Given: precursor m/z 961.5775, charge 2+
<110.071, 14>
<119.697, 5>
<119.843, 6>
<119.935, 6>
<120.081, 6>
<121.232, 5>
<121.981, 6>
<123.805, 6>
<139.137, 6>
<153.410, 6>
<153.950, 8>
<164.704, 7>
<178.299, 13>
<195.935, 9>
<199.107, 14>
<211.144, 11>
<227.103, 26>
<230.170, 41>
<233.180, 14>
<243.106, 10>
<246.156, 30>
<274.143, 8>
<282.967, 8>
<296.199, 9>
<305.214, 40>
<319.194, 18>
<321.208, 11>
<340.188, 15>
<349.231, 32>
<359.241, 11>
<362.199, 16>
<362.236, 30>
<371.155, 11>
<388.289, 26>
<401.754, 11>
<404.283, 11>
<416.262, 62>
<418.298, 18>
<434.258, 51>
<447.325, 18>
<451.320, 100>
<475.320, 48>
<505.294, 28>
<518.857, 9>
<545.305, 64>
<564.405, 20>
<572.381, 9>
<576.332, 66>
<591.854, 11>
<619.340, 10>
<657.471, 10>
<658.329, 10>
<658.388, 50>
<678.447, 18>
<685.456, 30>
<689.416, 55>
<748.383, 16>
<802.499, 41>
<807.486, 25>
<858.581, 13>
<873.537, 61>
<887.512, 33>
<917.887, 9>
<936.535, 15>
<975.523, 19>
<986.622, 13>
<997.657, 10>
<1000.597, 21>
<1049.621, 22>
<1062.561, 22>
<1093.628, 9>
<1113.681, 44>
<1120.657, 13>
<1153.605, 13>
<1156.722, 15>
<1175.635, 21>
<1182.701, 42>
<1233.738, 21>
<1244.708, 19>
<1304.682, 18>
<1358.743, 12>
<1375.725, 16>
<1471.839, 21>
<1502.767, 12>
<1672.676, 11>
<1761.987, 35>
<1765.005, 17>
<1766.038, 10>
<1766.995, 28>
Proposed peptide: [TMTpro]-EAALLALEENIK[TMTpro]
ID confidence: very strong, 99%
Modified residues: a TMTpro tag on the N-terminus and a TMTpro tag on K12
Elemental formula: C74[13C]14H150N16[15N]4O26
Theoretical neutral mass: 1921.1381 Da
Precursor mass error: +1.2 ppm
Matched intensity: 34%
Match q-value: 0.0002
Organism: Mus musculus
Measured neutral mass: 1921.140 Da
Peak labels: 305.214 = intact tag, 434.258 = b1, 451.320 = y1, 505.294 = b2, 564.405 = y2, 576.332 = b3, 678.447 = y3, 689.416 = b4, 802.499 = b5, 807.486 = y4, 873.537 = b6, 936.535 = y5, 986.622 = b7, 1049.621 = y6, 1120.657 = y7, 1233.738 = y8, 1244.708 = b9, 1358.743 = b10, 1471.839 = b11

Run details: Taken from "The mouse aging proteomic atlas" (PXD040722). This one is from Mus musculus. The proteins had been digested by trypsin. Analysis was carried out on Orbitrap Fusion Lumos.